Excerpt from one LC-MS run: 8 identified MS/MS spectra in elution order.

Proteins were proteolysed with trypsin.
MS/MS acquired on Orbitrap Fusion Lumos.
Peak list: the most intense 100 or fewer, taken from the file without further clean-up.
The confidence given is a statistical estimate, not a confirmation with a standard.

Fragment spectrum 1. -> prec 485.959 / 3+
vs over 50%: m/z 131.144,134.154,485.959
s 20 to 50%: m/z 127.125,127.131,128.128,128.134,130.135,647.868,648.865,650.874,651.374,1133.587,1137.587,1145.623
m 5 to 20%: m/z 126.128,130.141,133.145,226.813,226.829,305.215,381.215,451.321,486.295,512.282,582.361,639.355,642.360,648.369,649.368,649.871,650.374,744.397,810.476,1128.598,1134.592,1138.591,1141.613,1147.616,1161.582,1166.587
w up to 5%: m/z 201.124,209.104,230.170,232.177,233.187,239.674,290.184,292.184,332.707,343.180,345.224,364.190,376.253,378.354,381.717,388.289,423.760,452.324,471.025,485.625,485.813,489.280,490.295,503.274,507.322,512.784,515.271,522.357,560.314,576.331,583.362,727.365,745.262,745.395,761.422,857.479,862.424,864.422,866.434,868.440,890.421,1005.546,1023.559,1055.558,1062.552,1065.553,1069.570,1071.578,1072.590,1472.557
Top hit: (tmtpro)-ANRDLMK(tmtpro)
Certainty: 0.90
Share of listed intensity explained: 52%; Residues whose order the peaks leave open: none
Assigned peaks:
m/z 126.128: reporter ion
m/z 127.125: reporter ion
m/z 127.131: reporter ion
m/z 128.128: reporter ion
m/z 128.134: reporter ion
m/z 130.135: reporter ion
m/z 130.141: reporter ion
m/z 131.144: reporter ion
m/z 133.145: reporter ion
m/z 134.154: reporter ion
m/z 305.215: tag ion
m/z 376.253: b1
m/z 381.215: b4 2+
m/z 381.717: b4 2+ 13C
m/z 451.321: y1
m/z 452.324: y1 13C
m/z 485.959: parent 3+
m/z 486.295: parent 3+ 13C
m/z 490.295: b2
m/z 503.274: b6 2+
m/z 582.361: y2
m/z 583.362: y2 13C
m/z 744.397: b4-NH3
m/z 745.395: b4-NH3 13C
m/z 761.422: b4
m/z 810.476: y4
m/z 857.479: b5-NH3
m/z 1005.546: b6

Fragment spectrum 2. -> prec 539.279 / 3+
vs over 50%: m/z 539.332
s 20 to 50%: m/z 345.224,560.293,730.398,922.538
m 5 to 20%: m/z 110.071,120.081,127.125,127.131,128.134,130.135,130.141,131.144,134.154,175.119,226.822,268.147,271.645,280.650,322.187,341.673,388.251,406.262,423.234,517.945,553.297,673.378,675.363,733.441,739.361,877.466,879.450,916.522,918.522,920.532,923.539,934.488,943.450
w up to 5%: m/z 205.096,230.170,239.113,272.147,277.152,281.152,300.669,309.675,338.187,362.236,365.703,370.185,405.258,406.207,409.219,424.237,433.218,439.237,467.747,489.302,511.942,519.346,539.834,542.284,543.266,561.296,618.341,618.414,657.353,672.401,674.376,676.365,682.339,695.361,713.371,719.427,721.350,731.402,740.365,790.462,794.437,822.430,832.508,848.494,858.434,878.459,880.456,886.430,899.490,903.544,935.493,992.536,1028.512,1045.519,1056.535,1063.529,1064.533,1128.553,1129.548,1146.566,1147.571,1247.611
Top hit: (tmtpro)-TM(ox)EGFGIHTFR
Certainty: 0.99
Share of listed intensity explained: 55%; Residues whose order the peaks leave open: none
Assigned peaks:
m/z 110.071: Imm-H
m/z 120.081: Imm-F
m/z 127.125: reporter ion
m/z 127.131: reporter ion
m/z 128.134: reporter ion
m/z 130.135: reporter ion
m/z 130.141: reporter ion
m/z 131.144: reporter ion
m/z 134.154: reporter ion
m/z 175.119: y1
m/z 205.096: GF internal
m/z 239.113: HT internal
m/z 271.645: y4-H2O 2+
m/z 272.147: y4-H2O 2+ 13C
m/z 280.650: y4 2+
m/z 281.152: y4 2+ 13C
m/z 322.187: y2
m/z 365.703: y6 2+
m/z 406.207: y3-NH3
m/z 406.262: b1
m/z 409.219: GIHT internal
m/z 423.234: y3
m/z 424.237: y3 13C
m/z 439.237: y7 2+
m/z 467.747: y8 2+
m/z 489.302: b2-CH4SO
m/z 517.945: parent-CH4SO 3+
m/z 542.284: y4-H2O
m/z 543.266: y4-NH3
m/z 553.297: b2
m/z 560.293: y4
m/z 561.296: y4 13C
m/z 618.341: b3-CH4SO
m/z 673.378: y5
m/z 674.376: y5 13C
m/z 675.363: b4-CH4SO
m/z 676.365: b4-CH4SO 13C
m/z 682.339: b3
m/z 713.371: y6-NH3
m/z 730.398: y6
m/z 731.402: y6 13C
m/z 739.361: b4
m/z 740.365: b4 13C
m/z 822.430: b5-CH4SO
m/z 858.434: a5
m/z 877.466: y7
m/z 879.450: b6-CH4SO
m/z 880.456: b6-CH4SO 13C
m/z 886.430: b5
m/z 934.488: y8
m/z 935.493: y8 13C
m/z 943.450: b6
m/z 992.536: b7-CH4SO
m/z 1045.519: y9-H2O
m/z 1056.535: b7
m/z 1063.529: y9
m/z 1064.533: y9 13C
m/z 1146.566: y10-CH4SO
m/z 1147.571: y10-CH4SO 13C
Likely also present: (tmtpro)-TLVDGIR, 2+, precursor 539.33. Ions: y3 345.224, b2 519.346, b3 618.414, y6 672.401, b4 733.441, b5 790.462, b6 903.544

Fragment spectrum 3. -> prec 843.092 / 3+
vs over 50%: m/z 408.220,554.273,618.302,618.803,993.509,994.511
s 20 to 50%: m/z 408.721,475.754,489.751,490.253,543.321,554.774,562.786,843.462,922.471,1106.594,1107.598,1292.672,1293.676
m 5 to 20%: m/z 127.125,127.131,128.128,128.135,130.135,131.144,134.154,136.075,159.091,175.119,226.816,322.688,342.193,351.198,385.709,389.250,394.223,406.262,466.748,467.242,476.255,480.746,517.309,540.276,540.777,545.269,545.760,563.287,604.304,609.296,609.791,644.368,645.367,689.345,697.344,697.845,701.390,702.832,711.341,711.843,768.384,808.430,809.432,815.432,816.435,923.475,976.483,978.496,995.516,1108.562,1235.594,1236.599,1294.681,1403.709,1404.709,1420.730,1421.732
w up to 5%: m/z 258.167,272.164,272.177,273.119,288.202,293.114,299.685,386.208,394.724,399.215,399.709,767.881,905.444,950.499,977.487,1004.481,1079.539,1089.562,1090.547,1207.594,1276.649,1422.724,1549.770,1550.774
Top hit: (tmtpro)-THTGNYEQWIANYQQTLR
Certainty: 0.99
Share of listed intensity explained: 82%; Residues whose order the peaks leave open: none
Assigned peaks:
m/z 127.125: reporter ion
m/z 127.131: reporter ion
m/z 128.128: reporter ion
m/z 128.135: reporter ion
m/z 130.135: reporter ion
m/z 131.144: reporter ion
m/z 134.154: reporter ion
m/z 136.075: Imm-Y
m/z 159.091: Imm-W
m/z 175.119: y1
m/z 272.164: b2 2+
m/z 273.119: TGN internal
m/z 288.202: y2
m/z 293.114: YE internal
m/z 322.688: b3 2+
m/z 342.193: b4-H2O 2+
m/z 351.198: b4 2+
m/z 389.250: y3
m/z 399.215: b5-H2O 2+
m/z 399.709: b5-NH3 2+
m/z 406.262: b1
m/z 408.220: b5 2+
m/z 408.721: b5 2+ 13C
m/z 480.746: b6-H2O 2+
m/z 489.751: b6 2+
m/z 490.253: b6 2+ 13C
m/z 517.309: y4
m/z 543.321: b2
m/z 545.269: b7-H2O 2+
m/z 545.760: b7-NH3 2+
m/z 554.273: b7 2+
m/z 554.774: b7 2+ 13C
m/z 609.296: b8-H2O 2+
m/z 609.791: b8-NH3 2+
m/z 618.302: b8 2+
m/z 618.803: b8 2+ 13C
m/z 644.368: b3
m/z 645.367: y5
m/z 701.390: b4
m/z 702.832: b9-NH3 2+
m/z 711.341: b9 2+
m/z 711.843: b9 2+ 13C
m/z 767.881: b10 2+
m/z 768.384: b10 2+ 13C
m/z 808.430: y6
m/z 809.432: y6 13C
m/z 815.432: b5
m/z 816.435: b5 13C
m/z 905.444: y7-NH3
m/z 922.471: y7
m/z 923.475: y7 13C
m/z 950.499: a6
m/z 976.483: y8-NH3
m/z 977.487: y8-NH3 13C
m/z 978.496: b6
m/z 993.509: y8
m/z 994.511: y8 13C
m/z 995.516: y8 13C2
m/z 1089.562: y9-NH3
m/z 1106.594: y9
m/z 1107.598: y9 13C
m/z 1207.594: a8
m/z 1235.594: b8
m/z 1236.599: b8 13C
m/z 1292.672: y10
m/z 1293.676: y10 13C
m/z 1294.681: y10 13C2
m/z 1403.709: y11-NH3
m/z 1404.709: y11-NH3 13C
m/z 1420.730: y11
m/z 1421.732: y11 13C
m/z 1422.724: y11 13C2
m/z 1549.770: y12
m/z 1550.774: y12 13C

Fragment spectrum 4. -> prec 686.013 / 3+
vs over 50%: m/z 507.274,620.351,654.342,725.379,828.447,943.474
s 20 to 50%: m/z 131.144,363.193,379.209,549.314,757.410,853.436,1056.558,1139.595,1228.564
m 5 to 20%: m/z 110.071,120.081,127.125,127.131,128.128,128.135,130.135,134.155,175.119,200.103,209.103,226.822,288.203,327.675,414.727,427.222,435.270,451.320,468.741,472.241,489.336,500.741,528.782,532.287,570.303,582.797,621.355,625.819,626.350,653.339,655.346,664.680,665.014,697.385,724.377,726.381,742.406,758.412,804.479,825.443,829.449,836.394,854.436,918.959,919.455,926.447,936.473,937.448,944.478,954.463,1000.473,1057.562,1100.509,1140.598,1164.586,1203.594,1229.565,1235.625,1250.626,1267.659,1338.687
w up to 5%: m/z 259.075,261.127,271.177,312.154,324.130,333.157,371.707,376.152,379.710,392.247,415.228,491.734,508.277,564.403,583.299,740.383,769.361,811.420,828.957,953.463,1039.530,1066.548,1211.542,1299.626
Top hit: (tmtpro)-SDFAQM(ox)LDAHANFLR
Certainty: 0.99
Share of listed intensity explained: 82%; Residues whose order the peaks leave open: none
Assigned peaks:
m/z 110.071: Imm-H
m/z 120.081: Imm-F
m/z 127.125: reporter ion
m/z 127.131: reporter ion
m/z 128.128: reporter ion
m/z 128.135: reporter ion
m/z 130.135: reporter ion
m/z 131.144: reporter ion
m/z 134.155: reporter ion
m/z 175.119: y1
m/z 200.103: AQ internal
m/z 209.103: AH internal
m/z 261.127: M(ox)L internal
m/z 271.177: y2-NH3
m/z 288.203: y2
m/z 324.130: DAH internal
m/z 333.157: ANF internal
m/z 376.152: M(ox)LD internal
m/z 379.209: y6 2+
m/z 379.710: y6 2+ 13C
m/z 392.247: b1
m/z 414.727: y7 2+
m/z 415.228: y7 2+ 13C
m/z 435.270: y3
m/z 472.241: y8 2+
m/z 507.274: b2
m/z 508.277: b2 13C
m/z 528.782: y9 2+
m/z 532.287: y4-NH3
m/z 549.314: y4
m/z 620.351: y5
m/z 621.355: y5 13C
m/z 626.350: a3
m/z 654.342: b3
m/z 655.346: b3 13C
m/z 664.680: parent-CH4SO 3+
m/z 665.014: parent-CH4SO 3+ 13C
m/z 697.385: a4
m/z 725.379: b4
m/z 726.381: b4 13C
m/z 740.383: y6-NH3
m/z 757.410: y6
m/z 758.412: y6 13C
m/z 811.420: y7-NH3
m/z 825.443: a5
m/z 828.447: y7
m/z 829.449: y7 13C
m/z 853.436: b5
m/z 854.436: b5 13C
m/z 926.447: y8-NH3
m/z 936.473: b6-CH4SO
m/z 943.474: y8
m/z 944.478: y8 13C
m/z 1000.473: b6
m/z 1039.530: y9-NH3
m/z 1056.558: y9
m/z 1057.562: y9 13C
m/z 1139.595: y10-CH4SO
m/z 1140.598: y10-CH4SO 13C
m/z 1164.586: b8-CH4SO
m/z 1203.594: y10
m/z 1235.625: b9-CH4SO
m/z 1267.659: y11-CH4SO
m/z 1299.626: b9
m/z 1338.687: y12-CH4SO

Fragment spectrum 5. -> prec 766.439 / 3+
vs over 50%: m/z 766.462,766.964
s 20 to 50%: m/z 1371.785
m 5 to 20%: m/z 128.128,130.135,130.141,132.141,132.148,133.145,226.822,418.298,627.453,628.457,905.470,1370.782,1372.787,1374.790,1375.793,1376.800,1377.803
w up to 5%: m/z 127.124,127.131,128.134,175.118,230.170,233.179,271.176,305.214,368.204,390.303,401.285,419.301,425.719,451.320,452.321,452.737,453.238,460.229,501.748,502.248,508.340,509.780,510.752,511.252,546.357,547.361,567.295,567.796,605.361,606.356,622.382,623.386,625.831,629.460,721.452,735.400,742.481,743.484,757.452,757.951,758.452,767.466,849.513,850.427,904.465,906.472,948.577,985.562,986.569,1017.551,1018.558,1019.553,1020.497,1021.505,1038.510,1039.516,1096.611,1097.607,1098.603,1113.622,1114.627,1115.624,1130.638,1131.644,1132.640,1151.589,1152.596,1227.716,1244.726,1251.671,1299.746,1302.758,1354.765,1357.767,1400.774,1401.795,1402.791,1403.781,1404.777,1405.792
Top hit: (tmtpro)-AMVEDSTLVVVQVNGK(tmtpro)
Certainty: 0.90
Share of listed intensity explained: 19%; Residues whose order the peaks leave open: A1-V3, S6-T7
Assigned peaks:
m/z 127.124: reporter ion
m/z 127.131: reporter ion
m/z 128.128: reporter ion
m/z 128.134: reporter ion
m/z 130.135: reporter ion
m/z 130.141: reporter ion
m/z 132.141: reporter ion
m/z 132.148: reporter ion
m/z 133.145: reporter ion
m/z 305.214: tag ion
m/z 451.320: y1
m/z 452.321: y1 13C
m/z 508.340: y2
m/z 605.361: y3-NH3
m/z 606.356: b3
m/z 622.382: y3
m/z 623.386: y3 13C
m/z 721.452: y4
m/z 735.400: b4
m/z 849.513: y5
m/z 850.427: b5
m/z 948.577: y6
m/z 1020.497: b7-H2O
m/z 1021.505: b7-H2O 13C
m/z 1038.510: b7
m/z 1039.516: b7 13C
m/z 1151.589: b8
m/z 1152.596: b8 13C
Likely also present: (tmtpro)-IQNEDLIILR, 2+, precursor 765.96. Ions: y1 175.118, y3 401.285, b2 546.357, y5 627.453, y6 742.481, b5 904.465, y8 985.562, b6 1017.551, y9 1113.622, b7 1130.638

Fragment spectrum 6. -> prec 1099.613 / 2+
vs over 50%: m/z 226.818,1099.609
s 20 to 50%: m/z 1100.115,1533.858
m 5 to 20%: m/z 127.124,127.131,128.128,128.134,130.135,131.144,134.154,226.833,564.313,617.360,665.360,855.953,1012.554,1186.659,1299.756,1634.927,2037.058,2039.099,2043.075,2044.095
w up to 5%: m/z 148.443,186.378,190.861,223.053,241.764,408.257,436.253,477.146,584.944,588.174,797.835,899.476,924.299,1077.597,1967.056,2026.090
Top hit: (tmtpro)-MQTPHILIVEDELVTR
Certainty: 0.90
Share of listed intensity explained: 63%; Residues whose order the peaks leave open: P4-H5, L7-D11, L13-R16
Assigned peaks:
m/z 127.124: reporter ion
m/z 127.131: reporter ion
m/z 128.128: reporter ion
m/z 128.134: reporter ion
m/z 130.135: reporter ion
m/z 131.144: reporter ion
m/z 134.154: reporter ion
m/z 408.257: a1
m/z 436.253: b1
m/z 564.313: b2
m/z 617.360: y5
m/z 665.360: b3
m/z 855.953: b12 2+
m/z 899.476: b5
m/z 1012.554: b6
m/z 1099.609: parent 2+
m/z 1100.115: parent 2+ 13C
m/z 1186.659: y10
m/z 1299.756: y11
m/z 1533.858: y13

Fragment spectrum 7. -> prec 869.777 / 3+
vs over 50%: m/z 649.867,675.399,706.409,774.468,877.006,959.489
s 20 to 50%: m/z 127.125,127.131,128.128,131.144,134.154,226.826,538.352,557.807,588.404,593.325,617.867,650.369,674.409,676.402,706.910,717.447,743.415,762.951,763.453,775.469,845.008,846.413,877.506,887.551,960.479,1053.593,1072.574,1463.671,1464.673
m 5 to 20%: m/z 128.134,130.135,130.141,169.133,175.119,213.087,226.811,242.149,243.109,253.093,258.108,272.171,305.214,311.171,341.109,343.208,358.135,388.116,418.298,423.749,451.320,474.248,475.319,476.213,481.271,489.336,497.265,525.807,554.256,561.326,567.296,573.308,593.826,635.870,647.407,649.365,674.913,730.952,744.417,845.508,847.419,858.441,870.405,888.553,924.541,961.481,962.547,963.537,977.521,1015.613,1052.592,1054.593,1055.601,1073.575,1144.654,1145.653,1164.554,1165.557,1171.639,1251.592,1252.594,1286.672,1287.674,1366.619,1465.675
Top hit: (tmtpro)-IAGEVIQEPDSGFNPFQMAPR
Certainty: 0.99
Share of listed intensity explained: 36%; Residues whose order the peaks leave open: G3-E4, G12-F13, N14-Q17
Assigned peaks:
m/z 127.125: reporter ion
m/z 127.131: reporter ion
m/z 128.128: reporter ion
m/z 128.134: reporter ion
m/z 130.135: reporter ion
m/z 130.141: reporter ion
m/z 131.144: reporter ion
m/z 134.154: reporter ion
m/z 175.119: y1
m/z 258.108: AGE internal
m/z 272.171: y2
m/z 305.214: tag ion
m/z 343.208: y3
m/z 418.298: b1
m/z 474.248: y4
m/z 489.336: b2
m/z 647.407: a4
m/z 675.399: b4
m/z 676.402: b4 13C
m/z 774.468: b5
m/z 775.469: b5 13C
m/z 887.551: b6
m/z 888.553: b6 13C
m/z 960.479: y8
m/z 961.481: y8 13C
m/z 1015.613: b7
m/z 1144.654: b8
m/z 1145.653: b8 13C
m/z 1164.554: y10
m/z 1165.557: y10 13C
m/z 1251.592: y11
m/z 1252.594: y11 13C
m/z 1366.619: y12
m/z 1463.671: y13
m/z 1464.673: y13 13C
m/z 1465.675: y13 13C2

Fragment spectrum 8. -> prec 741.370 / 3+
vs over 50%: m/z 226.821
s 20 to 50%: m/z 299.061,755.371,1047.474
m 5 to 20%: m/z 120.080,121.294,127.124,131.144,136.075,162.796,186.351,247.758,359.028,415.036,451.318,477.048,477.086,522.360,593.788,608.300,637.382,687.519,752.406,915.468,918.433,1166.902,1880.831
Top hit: (tmtpro)-MGDFYELFYDDAK(tmtpro)
Certainty: 0.99
Share of listed intensity explained: 41%; Residues whose order the peaks leave open: M1-D3, L7-F8
Assigned peaks:
m/z 120.080: Imm-F
m/z 127.124: reporter ion
m/z 131.144: reporter ion
m/z 136.075: Imm-Y
m/z 451.318: y1
m/z 522.360: y2
m/z 608.300: b3
m/z 637.382: y3
m/z 752.406: y4
m/z 755.371: b4
m/z 915.468: y5
m/z 918.433: b5
m/z 1047.474: b6